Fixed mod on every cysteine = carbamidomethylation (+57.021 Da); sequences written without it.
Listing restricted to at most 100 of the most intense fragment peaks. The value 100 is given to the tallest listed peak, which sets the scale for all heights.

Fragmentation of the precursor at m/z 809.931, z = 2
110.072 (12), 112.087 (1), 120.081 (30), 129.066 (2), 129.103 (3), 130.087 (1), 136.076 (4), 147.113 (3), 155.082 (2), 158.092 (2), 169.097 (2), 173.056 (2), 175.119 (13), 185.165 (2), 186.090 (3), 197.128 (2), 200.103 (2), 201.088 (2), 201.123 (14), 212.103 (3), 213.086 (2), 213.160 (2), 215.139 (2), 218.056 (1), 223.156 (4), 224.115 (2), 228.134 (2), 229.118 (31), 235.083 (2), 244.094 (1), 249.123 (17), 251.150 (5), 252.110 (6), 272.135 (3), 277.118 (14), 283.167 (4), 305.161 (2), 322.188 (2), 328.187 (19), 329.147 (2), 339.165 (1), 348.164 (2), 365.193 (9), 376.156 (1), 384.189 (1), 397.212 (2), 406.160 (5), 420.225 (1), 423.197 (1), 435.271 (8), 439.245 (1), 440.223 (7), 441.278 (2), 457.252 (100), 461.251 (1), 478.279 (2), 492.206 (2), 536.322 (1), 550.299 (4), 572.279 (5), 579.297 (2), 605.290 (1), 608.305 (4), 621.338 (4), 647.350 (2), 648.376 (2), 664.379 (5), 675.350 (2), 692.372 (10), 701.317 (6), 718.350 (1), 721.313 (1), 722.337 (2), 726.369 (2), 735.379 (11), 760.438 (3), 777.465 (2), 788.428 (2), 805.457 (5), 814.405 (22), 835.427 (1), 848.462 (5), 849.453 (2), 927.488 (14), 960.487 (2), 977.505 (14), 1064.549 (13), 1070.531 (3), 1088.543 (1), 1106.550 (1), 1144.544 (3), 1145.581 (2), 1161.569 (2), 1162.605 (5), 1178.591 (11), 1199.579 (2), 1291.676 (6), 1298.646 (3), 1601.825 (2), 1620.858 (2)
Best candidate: DLVLNHILEDPANR
How sure: 99%
Monoisotopic mass: 1617.8475 Da | Bonds covered: 10 of 13 | Neutral mass: 1617.847 Da | Order taken from the database: D1-L2, P11-N13
Fragment matches: 110.072 -> immonium H, 112.087 -> immonium R-NH3, 158.092 -> y1-NH3, 169.097 -> int. PA, 175.119 -> y1, 185.165 -> int. LV-CO, 201.123 -> a2, 213.086 -> int. DP, 213.160 -> int. LV, 223.156 -> int. HI-CO, 224.115 -> int. NH-CO, 228.134 -> int. LN, 229.118 -> b2, 251.150 -> int. HI, 252.110 -> int. NH, 272.135 -> y2-NH3, 328.187 -> b3, 365.193 -> int. LNH, 439.245 -> y4-H2O, 440.223 -> y4-NH3, 457.252 -> y4, 478.279 -> int. LNHI, 572.279 -> y5, 664.379 -> a6, 675.350 -> b6-NH3, 692.372 -> b6, 701.317 -> y6, 777.465 -> a7, 788.428 -> b7-NH3, 805.457 -> b7, 814.405 -> y7, 927.488 -> y8, 1064.549 -> y9, 1145.581 -> b10-NH3, 1161.569 -> y10-NH3, 1162.605 -> b10, 1178.591 -> y10, 1291.676 -> y11

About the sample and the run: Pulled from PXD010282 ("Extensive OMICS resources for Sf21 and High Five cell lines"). Species in the dataset: Spodoptera frugiperda and Trichoplusia ni. Conditions of this sample: strain: Sf21; material: cells; extract: tryptic peptides, high pH reversed-phase prefractionated; method: MaxQuant Andromeda peak list, HCD FTMS. The peptides result from digestion with trypsin. Fragments with a clear isotope pattern were recalculated as singly charged ions.